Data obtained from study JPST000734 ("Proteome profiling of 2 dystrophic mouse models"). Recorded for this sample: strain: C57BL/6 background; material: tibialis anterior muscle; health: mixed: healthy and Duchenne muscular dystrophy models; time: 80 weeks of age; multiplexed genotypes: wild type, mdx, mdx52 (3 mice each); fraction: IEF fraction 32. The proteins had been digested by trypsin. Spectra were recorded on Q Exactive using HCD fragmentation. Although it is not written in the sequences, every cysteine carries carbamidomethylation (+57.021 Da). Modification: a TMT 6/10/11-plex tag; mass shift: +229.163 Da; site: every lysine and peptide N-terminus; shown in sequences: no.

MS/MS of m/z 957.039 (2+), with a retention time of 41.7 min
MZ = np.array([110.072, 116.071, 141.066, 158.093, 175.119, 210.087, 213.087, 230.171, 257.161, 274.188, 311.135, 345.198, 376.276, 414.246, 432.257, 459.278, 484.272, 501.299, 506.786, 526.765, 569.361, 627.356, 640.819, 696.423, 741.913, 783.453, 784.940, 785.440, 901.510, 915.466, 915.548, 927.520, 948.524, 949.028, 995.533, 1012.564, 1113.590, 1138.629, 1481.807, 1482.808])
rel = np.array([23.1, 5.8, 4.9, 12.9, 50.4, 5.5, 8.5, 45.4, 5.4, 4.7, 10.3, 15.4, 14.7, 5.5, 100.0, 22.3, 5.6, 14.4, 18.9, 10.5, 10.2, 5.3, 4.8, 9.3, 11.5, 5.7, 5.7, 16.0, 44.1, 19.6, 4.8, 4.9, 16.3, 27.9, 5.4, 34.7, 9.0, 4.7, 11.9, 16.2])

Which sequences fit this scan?
DRIVSPDLQLDASVR (0.99)

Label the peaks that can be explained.
y1-17	158.093
y1	175.119
internal PD	213.087
whole tag	230.171
y2-17	257.161
y2	274.188
b1	345.198
y4-18	414.246
y4	432.257
b2-17	484.272
b2	501.299
b7(2+)	506.786
b9(2+)	627.356
b4-17	696.423
b5-17	783.453
y14(2+)	784.940
y8	901.510
precursor-17(2+)	948.524
precursor-17(2+) 13C	949.028
b7-17	995.533
b7	1012.564
y10	1113.590
b11	1481.807
b11 13C	1482.808

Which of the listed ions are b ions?
b1, b2, b7, b9 and b11.

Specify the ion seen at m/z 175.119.
The peak at m/z 175.119 comes from y1, that is, the last residue (R), charge 1+.

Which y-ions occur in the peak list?
y1, y2, y4, y8, y10 and y14.

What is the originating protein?
Titin (Ttn, A2ASS6), residues 18306 to 18320.